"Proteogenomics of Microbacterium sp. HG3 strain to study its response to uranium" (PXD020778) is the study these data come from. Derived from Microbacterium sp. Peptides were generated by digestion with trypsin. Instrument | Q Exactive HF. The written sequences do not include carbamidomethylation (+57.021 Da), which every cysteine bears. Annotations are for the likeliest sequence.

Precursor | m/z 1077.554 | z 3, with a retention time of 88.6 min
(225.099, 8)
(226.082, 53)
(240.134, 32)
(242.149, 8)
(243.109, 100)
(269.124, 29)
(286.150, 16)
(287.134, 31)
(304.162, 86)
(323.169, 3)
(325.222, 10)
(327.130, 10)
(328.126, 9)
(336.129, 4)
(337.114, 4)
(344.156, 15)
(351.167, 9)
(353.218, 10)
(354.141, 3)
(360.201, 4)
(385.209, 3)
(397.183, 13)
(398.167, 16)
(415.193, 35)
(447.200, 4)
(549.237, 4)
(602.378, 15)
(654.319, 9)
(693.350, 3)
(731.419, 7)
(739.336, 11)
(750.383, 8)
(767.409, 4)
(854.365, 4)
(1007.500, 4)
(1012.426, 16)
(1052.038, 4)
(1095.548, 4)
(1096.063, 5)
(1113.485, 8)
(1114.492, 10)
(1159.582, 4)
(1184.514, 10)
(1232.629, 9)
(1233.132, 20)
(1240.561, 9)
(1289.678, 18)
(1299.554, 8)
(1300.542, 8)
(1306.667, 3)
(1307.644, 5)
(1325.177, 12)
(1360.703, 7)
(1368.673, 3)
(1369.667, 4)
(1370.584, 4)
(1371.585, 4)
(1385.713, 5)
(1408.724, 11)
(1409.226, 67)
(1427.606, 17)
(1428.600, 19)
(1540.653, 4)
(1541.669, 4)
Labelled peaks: internal PAA = 240.13; internal GGQ = 243.11; b3-H2O = 269.12; b3 = 287.13; internal TNQ = 344.16; internal PAAI = 353.22; b4-H2O = 397.18; b4-NH3 = 398.17; b4 = 415.19; y5 = 602.38; b7 = 654.32; y12²⁺ = 693.35; y6 = 731.42; b8-NH3 = 750.38; b8 = 767.41; y22²⁺ = 1232.63; y22²⁺ 13C = 1233.13; y12-NH3 = 1368.67; y12-NH3 13C = 1369.67; y12 = 1385.71; y26²⁺ = 1408.72
Putative IDs:
1. ATNQPAAIFQSFTIGGQLPHFSGEEGTLRR (confidence 0.60)
Further peaks fit a co-eluting peptide: GALQGEGAHSVWIGDVLIGADATGTDSYEANR [z=3] - b3 = 242.15; y3 = 360.20; y6 = 739.34; y7 = 854.37; b11 = 1007.50; y10 = 1113.49; y11 = 1184.51; y12 = 1299.55; y13 = 1370.58; y14 = 1427.61